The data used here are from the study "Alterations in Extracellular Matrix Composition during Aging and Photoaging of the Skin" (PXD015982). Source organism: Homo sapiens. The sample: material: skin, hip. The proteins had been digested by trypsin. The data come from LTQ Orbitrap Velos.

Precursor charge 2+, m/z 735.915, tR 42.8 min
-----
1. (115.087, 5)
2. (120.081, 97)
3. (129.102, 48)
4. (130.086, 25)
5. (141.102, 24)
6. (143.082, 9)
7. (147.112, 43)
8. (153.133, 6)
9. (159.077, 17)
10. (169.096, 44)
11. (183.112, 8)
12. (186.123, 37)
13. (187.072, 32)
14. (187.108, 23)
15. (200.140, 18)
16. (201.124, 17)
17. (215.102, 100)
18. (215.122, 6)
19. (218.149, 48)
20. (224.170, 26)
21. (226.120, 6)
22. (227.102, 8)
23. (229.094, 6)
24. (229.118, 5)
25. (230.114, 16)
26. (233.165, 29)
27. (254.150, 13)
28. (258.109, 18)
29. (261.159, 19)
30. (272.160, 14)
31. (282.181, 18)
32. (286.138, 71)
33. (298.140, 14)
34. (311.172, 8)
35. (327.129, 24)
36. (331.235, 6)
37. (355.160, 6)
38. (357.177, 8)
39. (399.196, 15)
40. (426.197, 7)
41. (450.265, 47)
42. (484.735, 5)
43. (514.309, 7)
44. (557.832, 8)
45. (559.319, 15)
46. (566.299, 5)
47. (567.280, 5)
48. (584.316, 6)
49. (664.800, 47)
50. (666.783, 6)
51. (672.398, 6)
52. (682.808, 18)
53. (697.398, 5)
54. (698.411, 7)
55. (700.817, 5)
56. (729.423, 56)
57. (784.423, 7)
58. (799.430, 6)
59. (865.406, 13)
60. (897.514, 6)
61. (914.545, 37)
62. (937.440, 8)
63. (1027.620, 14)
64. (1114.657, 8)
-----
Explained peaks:
y1 +K 147.112
y2 +A 218.149
y3 +L 331.235
y5 +NN 559.319
y6 +L 672.398
y7 +G 729.423
y8 +K[Carbamidomethyl] 914.545
y9 +L 1027.620
y10 +S 1114.657
y10^2+ 557.832
b2 +VD 215.102
b3 +A 286.138
b4 +A 357.177
b8 799.430
y1-H2O 129.102
y1-NH3 130.086
y2-H2O 200.140
y2-NH3 201.124
y8-NH3 897.514
b5-H2O 426.197
a2 187.108
internal AAS 230.114
internal ASL-H2O 254.150
internal DAA 258.109
internal ASL 272.160
internal GLNN 399.196
Proposed sequence: VDAASLK[Carbamidomethyl]GLNNLAK, 90%
PTMs: carbamidomethylation on K7; Elemental formula: C63H111N19O21; Monoisotopic mass: 1469.8202 Da; Intensity explained: 50%; Cleavages seen: 11 of 13; Organism: Homo sapiens; Order taken from the database: V1-D2